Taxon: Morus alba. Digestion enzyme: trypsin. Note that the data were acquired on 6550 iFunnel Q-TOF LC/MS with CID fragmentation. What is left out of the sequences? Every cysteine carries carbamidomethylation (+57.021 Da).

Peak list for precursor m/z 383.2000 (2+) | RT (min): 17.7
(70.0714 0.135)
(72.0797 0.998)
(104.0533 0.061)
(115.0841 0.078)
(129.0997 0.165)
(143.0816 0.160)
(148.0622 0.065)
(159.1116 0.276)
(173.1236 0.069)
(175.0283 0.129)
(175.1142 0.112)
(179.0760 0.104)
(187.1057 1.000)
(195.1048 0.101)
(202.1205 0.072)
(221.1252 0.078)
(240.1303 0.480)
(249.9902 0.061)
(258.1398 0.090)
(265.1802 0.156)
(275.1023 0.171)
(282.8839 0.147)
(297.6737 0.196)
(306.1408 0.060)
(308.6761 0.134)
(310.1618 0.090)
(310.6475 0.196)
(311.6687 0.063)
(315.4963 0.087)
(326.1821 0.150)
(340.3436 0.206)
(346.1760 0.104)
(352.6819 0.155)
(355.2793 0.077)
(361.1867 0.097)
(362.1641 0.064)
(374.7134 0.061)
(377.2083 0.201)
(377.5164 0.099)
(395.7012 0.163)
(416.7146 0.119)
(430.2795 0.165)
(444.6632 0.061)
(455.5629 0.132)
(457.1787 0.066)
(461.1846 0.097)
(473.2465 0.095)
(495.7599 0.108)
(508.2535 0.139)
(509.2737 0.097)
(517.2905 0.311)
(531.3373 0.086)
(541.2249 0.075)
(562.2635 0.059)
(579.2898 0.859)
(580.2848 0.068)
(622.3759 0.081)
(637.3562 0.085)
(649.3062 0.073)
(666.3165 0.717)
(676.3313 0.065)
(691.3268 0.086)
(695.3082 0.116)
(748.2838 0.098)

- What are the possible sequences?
  VSAFGER (fairly high, 90%)

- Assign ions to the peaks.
  361.1867 is y(3), 508.2535 is y(4), 579.2898 is y(5), 666.3165 is y(6), 187.1057 is b(2), 258.1398 is b(3), 562.2635 is y(5)-NH3, 649.3062 is y(6)-NH3, 240.1303 is b(3)-H2O, 159.1116 is a(2), 72.0797 is immonium V

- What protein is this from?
  TOM1-like protein 2 (L484_019679, W9QN04, Morus notabilis), residues 9 to 15.

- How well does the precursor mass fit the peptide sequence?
  Calculated m/z: 383.1981; error: +4.9 ppm.

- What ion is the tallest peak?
  The identity of the m/z 187.1057 peak is b(2): the first 2 residues (VS), charge 1+.

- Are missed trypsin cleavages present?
  Zero.